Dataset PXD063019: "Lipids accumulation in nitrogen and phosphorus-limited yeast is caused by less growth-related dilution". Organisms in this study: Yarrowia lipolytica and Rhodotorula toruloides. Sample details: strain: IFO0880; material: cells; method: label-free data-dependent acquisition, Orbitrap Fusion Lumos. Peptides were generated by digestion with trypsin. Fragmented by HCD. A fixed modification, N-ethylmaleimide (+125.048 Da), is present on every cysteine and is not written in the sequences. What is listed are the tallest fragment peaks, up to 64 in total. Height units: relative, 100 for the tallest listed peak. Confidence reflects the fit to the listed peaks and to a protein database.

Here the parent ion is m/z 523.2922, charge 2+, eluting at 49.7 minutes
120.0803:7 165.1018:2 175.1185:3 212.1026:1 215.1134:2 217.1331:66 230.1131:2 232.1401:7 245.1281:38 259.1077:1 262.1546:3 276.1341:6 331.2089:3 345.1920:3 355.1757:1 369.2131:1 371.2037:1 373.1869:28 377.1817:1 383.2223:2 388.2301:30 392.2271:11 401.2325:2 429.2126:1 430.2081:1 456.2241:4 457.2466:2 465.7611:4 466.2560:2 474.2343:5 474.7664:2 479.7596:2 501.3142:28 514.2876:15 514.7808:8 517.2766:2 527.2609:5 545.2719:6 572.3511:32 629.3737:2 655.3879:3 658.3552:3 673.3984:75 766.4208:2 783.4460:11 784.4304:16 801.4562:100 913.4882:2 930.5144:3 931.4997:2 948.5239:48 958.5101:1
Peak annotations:
175.1185	y1 +R
232.1401	y2 +G
331.2089	y3 +V
388.2301	y4 +G
501.3142	y5 +I
572.3511	y6 +A
673.3984	y7 +T
801.4562	y8 +Q
401.2325	y8(2+)
948.5239	y9 +F
474.7664	y9(2+)
245.1281	b2 +PF
373.1869	b3 +Q
474.2343	b4 +T
545.2719	b5 +A
658.3552	b6 +I
215.1134	y2-NH3
371.2037	y4-NH3
655.3879	y7-H2O
783.4460	y8-H2O
784.4304	y8-NH3
392.2271	y8-H2O(2+)
930.5144	y9-H2O
931.4997	y9-NH3
465.7611	y9-H2O(2+)
466.2560	y9-NH3(2+)
355.1757	b3-H2O
456.2241	b4-H2O
527.2609	b5-H2O
217.1331	a2
345.1920	a3
517.2766	a5
514.2876	precursor-H2O(2+)
514.7808	precursor-NH3(2+)
212.1026	QT-H2O internal
230.1131	QT internal
276.1341	FQ internal
377.1817	FQT internal
120.0803	immonium F
Putative peptide: PFQTAIGVGR (0.99)
Mods: none
Mass error: -1.7 ppm
Matched intensity: 96%
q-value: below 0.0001
Neutral mass: 1044.570 Da
Order taken from the database: none